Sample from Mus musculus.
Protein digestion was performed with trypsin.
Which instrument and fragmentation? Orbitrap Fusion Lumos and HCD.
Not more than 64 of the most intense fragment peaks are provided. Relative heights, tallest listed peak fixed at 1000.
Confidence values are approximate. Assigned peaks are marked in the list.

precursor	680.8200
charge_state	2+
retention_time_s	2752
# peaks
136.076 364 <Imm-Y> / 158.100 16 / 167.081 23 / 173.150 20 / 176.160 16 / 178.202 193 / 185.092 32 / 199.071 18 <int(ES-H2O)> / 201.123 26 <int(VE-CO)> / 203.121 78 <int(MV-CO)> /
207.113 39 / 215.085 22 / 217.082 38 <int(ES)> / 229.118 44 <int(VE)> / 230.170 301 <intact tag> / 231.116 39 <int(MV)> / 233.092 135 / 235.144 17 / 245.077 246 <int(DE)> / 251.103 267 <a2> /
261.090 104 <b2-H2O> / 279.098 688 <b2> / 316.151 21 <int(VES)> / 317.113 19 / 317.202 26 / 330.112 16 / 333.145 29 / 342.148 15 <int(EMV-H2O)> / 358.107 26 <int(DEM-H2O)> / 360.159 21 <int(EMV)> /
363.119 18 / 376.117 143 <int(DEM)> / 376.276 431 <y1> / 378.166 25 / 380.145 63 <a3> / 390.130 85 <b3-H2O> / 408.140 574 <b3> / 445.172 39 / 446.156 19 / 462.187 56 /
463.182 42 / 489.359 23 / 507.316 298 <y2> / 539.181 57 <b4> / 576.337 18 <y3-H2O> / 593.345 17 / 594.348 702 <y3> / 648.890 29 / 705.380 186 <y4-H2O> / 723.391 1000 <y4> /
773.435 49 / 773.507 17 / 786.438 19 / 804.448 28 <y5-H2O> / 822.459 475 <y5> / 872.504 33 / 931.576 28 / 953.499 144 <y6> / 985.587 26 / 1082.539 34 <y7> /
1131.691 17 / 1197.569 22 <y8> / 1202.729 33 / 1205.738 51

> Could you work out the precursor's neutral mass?
The value is 1359.625 Da, the product of (m/z − 1.00728) and 2.

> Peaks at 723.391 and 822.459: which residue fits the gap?
That is a gap of 99.068, so it matches valine (V) (residue mass 99.068).

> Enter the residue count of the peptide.
Residues: 9.

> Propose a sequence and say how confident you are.
1) YDEMVESMK[TMT6plex], probability 0.99

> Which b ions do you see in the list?
b2, b3 and b4.

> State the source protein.
14-3-3 protein epsilon (Ywhae, P62259), residues 20 to 28.

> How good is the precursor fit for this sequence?
Theoretical m/z = 680.8199, thus error = +0.1 ppm.

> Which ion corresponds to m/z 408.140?
You are looking at b3 at m/z 408.140, which corresponds to the first 3 residues (YDE), charge 1+.